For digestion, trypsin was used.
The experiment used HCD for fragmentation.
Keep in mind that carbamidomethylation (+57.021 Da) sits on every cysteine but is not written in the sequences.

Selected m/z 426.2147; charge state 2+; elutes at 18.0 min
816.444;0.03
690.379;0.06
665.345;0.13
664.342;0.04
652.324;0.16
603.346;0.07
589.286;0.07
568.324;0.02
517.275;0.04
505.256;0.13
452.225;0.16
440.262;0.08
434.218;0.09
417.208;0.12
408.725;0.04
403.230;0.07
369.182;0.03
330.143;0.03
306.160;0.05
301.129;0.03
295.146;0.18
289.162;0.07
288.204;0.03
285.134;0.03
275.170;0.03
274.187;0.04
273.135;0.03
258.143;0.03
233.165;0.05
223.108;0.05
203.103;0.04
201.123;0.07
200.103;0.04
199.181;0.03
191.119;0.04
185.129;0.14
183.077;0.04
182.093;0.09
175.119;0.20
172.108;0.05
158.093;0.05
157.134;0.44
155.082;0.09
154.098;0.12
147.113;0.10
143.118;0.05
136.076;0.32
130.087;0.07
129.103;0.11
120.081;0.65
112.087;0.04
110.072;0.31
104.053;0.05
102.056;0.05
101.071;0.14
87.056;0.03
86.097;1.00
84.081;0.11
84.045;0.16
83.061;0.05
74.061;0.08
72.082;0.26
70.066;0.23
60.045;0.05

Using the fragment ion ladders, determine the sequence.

The precursor, m/z 426.2147 with charge state 2+, has neutral mass 850.415 Da.

The y ladder begins at 19.018 (water plus a proton) and is read from the C-terminus:
y1 175.119: +156.101 = R
y2 306.160: +131.041 = M
y3 434.218: +128.058 = Q
y4 505.256: +71.038 = A
y5 652.324: +147.068 = F
Last y ion to MH+: 199.10 = a mass that would fit A + Q

Result: {199.10}FAQMR, incomplete where a mass is shown.

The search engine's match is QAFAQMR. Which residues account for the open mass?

- QA: calculated 199.096, observed 199.10
Total: 850.412 Da calculated, 850.415 Da from the precursor.

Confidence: secure, 99%
Fragment assignments:
175.12 y1
306.16 y2
434.22 y3
505.26 y4
652.32 y5
200.10 b2
158.09 y1-NH3
182.09 b2-H2O
183.08 b2-NH3
330.14 b3-NH3
101.07 a1
172.11 a2
417.21 precursor-H2O(2+)
84.05 imm(Q-NH3)
104.05 imm(M)
112.09 imm(R-NH3)
120.08 imm(F)